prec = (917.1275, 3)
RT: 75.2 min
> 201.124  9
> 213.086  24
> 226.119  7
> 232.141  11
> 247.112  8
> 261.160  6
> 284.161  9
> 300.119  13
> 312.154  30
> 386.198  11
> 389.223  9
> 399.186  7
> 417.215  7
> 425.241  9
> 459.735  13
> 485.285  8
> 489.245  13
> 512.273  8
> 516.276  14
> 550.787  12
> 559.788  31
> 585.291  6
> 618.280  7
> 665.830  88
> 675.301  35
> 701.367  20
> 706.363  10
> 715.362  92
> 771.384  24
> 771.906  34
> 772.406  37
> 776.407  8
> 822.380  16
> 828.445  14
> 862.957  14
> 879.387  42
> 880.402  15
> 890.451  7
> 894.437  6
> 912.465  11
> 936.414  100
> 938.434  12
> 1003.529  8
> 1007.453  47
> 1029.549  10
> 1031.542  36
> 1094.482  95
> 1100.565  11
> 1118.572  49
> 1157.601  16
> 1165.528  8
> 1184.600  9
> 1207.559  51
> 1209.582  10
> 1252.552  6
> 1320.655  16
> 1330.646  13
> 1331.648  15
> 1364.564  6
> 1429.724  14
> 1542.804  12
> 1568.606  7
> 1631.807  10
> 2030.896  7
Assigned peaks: 232.141 = y_2; 489.245 = y_4; 618.280 = y_5; 675.301 = y_6; 822.380 = y_7; 879.387 = y_8; 936.414 = y_9; 1007.453 = y_10; 1094.482 = y_11; 1207.559 = y_12; 1320.655 = y_13; 1631.807 = y_16; 585.291 = b_5; 771.384 = b_7; 386.198 = b_7²⁺; 459.735 = b_8²⁺; 1031.542 = b_9; 516.276 = b_9²⁺; 1118.572 = b_10; 559.788 = b_10²⁺; 1330.646 = b_12; 665.830 = b_12²⁺; 1429.724 = b_13; 715.362 = b_13²⁺; 1542.804 = b_14; 771.906 = b_14²⁺; 828.445 = b_15²⁺; 701.367 = y_14-H2O²⁺; 1100.565 = b_10-H2O; 550.787 = b_10-H2O²⁺; 706.363 = b_13-H2O²⁺; 862.957 = b_16-H2O²⁺; 201.124 = int LS; 213.086 = int PD; 261.160 = int FL; 300.119 = int SPD; 312.154 = int PDV; 399.186 = int SPDV; 425.241 = int PDVI; 772.406 = b_14²⁺ M+1; 1331.648 = b_12 M+1
Matches:
#1 RYGHASVFLSPDVILSAGGFGEQEGR, 99%
Formula: C122H185N35O38 | Mass error: -0.5 ppm | Share of listed intensity explained: 85% | Bonds covered: 17 of 25 | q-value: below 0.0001 | Neutral mass: 2748.361 Da | Order not fixed by the main ion series: R1-A5, S6-V7, P11-D12, Q23-E24, G25-R26

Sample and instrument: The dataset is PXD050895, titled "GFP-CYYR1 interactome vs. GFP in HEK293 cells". The origin of the sample is Homo sapiens. Conditions of this sample: strain: HEK293; material: cell lysate; extract: GFP-Trap affinity pull-down. Digestion protease: trypsin. The measurements used Q Exactive HF-X as the mass spectrometer and HCD for fragmentation.